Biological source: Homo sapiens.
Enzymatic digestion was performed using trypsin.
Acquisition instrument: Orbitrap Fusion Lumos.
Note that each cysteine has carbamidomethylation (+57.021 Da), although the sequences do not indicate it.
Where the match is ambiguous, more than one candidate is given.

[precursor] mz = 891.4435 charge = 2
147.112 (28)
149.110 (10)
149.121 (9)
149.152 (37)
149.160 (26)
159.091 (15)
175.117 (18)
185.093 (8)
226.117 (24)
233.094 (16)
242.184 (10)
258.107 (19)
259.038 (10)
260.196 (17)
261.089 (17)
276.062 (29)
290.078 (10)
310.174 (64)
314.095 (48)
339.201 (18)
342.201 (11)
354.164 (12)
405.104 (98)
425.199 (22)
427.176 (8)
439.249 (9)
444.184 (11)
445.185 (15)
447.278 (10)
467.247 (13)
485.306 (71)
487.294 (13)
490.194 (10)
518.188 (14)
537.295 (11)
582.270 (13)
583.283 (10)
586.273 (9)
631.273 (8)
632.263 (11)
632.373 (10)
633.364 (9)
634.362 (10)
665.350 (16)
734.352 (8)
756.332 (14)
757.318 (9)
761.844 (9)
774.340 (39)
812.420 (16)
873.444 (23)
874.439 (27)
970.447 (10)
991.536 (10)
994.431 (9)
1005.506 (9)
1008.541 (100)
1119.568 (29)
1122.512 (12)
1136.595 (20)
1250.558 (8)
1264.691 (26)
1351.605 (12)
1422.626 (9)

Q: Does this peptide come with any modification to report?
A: The answer is no.

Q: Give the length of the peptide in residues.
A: Length: 15 residues.

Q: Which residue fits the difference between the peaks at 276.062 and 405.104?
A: For a gap of 129.042, the match is glutamate (E), with residue mass 129.043.

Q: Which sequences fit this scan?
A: DCEIKQPVFGANYIK (0.99)

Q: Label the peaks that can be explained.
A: {"147.11": "y1", "242.18": "y2-H2O", "260.20": "y2", "276.06": "b2", "405.10": "b3", "490.19": "a4", "518.19": "b4", "537.30": "y4", "665.35": "y6", "756.33": "b6-H2O", "757.32": "b6-NH3", "761.84": "b13++", "774.34": "b6", "812.42": "y7", "970.45": "b8", "1008.54": "y9", "1119.57": "y10-NH3", "1136.60": "y10", "1264.69": "y11"}

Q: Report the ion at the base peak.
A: What appears at m/z 1008.541 is y9, namely the last 9 residues (PVFGANYIK), charge 1+.